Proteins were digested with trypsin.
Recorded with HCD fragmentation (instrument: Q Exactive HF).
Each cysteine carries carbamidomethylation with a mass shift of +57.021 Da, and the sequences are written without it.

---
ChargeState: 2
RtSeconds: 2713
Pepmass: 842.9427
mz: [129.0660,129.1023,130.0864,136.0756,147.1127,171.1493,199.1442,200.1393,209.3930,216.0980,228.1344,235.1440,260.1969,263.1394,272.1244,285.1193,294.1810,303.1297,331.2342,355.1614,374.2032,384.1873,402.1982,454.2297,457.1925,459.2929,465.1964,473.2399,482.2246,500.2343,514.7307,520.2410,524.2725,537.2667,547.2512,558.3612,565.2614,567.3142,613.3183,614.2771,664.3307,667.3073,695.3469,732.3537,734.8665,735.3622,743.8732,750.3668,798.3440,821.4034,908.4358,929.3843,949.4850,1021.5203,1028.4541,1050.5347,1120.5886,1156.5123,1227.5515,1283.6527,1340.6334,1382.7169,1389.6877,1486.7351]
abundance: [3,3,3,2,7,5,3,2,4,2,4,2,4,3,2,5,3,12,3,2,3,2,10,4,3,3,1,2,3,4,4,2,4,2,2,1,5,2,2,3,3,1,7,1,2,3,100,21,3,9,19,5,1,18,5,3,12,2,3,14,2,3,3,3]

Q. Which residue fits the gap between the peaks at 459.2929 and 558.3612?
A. The spacing comes out at 99.0683. That corresponds to valine (V), residue mass 99.0684.

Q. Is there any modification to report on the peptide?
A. No.

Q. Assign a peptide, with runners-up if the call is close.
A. VVPPNQTEMMVQALK
ID confidence: confident

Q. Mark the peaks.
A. 129.1023 [y1-H2O], 130.0864 [y1-NH3], 147.1127 [y1], 171.1493 [a2], 199.1442 [b2], 200.1393 [int(VQ-CO)], 228.1344 [int(VQ)], 260.1969 [y2], 294.1810 [int(VPP)], 331.2342 [y3], 459.2929 [y4], 558.3612 [y5], 667.3073 [int(PPNQTE)], 695.3469 [y12^2], 734.8665 [y13-H2O^2], 735.3622 [y13-NH3^2], 743.8732 [y13^2], 949.4850 [y8], 1050.5347 [y9], 1389.6877 [y12], 1486.7351 [y13]

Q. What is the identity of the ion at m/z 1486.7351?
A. m/z 1486.7351 corresponds to y13, i.e. the last 13 residues (PPNQTEMMVQALK), charge 1+.

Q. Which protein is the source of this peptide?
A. Slr0825 protein (slr0825, Q55413), residues 577 to 591.